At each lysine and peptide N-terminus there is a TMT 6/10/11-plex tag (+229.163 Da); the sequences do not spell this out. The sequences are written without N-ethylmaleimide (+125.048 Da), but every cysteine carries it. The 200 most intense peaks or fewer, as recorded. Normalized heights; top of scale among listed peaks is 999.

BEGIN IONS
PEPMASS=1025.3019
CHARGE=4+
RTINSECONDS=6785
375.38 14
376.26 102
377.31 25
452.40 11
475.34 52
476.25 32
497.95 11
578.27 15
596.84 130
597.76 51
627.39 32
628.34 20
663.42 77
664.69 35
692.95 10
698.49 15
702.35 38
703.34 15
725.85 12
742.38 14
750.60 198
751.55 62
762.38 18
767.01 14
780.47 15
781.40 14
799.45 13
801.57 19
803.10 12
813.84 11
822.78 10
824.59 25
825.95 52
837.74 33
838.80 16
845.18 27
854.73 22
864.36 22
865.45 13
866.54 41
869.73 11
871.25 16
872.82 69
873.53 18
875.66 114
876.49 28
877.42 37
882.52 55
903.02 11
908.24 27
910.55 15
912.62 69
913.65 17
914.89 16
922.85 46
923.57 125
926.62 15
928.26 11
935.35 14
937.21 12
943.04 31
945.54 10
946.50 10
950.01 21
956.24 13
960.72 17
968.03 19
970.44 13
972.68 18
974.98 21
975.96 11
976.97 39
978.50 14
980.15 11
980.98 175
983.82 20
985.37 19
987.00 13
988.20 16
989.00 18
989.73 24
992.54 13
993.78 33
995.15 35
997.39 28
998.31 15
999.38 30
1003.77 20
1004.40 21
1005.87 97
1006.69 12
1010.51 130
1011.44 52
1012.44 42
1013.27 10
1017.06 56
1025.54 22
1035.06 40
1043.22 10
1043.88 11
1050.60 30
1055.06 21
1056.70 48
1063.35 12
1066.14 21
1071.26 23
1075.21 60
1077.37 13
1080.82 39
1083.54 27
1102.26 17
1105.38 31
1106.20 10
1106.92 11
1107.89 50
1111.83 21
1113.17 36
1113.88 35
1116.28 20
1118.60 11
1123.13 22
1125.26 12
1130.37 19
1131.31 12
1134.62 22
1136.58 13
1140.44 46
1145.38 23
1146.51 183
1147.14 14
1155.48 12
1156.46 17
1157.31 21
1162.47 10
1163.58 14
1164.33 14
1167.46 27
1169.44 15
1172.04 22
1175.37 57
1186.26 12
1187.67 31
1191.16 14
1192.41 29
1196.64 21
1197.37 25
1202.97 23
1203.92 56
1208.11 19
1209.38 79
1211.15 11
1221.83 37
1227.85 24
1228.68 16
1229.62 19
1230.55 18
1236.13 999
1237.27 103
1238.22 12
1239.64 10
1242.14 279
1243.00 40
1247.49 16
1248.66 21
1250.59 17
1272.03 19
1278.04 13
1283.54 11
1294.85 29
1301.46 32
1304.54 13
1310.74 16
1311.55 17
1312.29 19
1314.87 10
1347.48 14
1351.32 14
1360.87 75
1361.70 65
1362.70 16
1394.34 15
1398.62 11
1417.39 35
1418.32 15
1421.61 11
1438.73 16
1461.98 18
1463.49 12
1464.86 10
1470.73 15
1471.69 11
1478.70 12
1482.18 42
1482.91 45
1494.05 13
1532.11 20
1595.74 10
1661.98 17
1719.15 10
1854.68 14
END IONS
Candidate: GQYQEKPPLPFTPGMEFSGAVLETGTDVSTVK - 0.99
Modified residues: only the fixed ones | Molecular formula: C177[13C]12H296N39[15N]3O56S | Precursor mass error: +3.5 ppm | Intensity explained: 10% | Backbone bonds with an ion: 8 of 31 | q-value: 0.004 | Protein match: Quinone oxidoreductase-like protein 2 (Cryzl2, Q3UNZ8) | Taxon: Mus musculus | Measured neutral mass: 4097.178 Da
Marked peaks:
| m/z | ion |
|---|---|
| 376.26 | y1 |
| 377.31 | y1 isotope |
| 475.34 | y2 |
| 596.84 | b6^2 |
| 663.42 | y4 |
| 750.60 | b9^2 |
| 877.42 | y6 |
| 1050.60 | y18^2 |
| 1248.66 | y10-NH3 |
| 1417.39 | b22^2 |

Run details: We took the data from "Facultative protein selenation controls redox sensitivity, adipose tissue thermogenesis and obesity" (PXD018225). Material from Mus musculus was analysed. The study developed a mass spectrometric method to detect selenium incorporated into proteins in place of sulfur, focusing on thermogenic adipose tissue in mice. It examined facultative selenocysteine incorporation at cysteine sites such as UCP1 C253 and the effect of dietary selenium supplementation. Cleavage enzyme: trypsin. Acquisition details: instrument LTQ Orbitrap Velos, fragmentation CID. Fragment masses are of low resolution, good to about 0.5 m/z.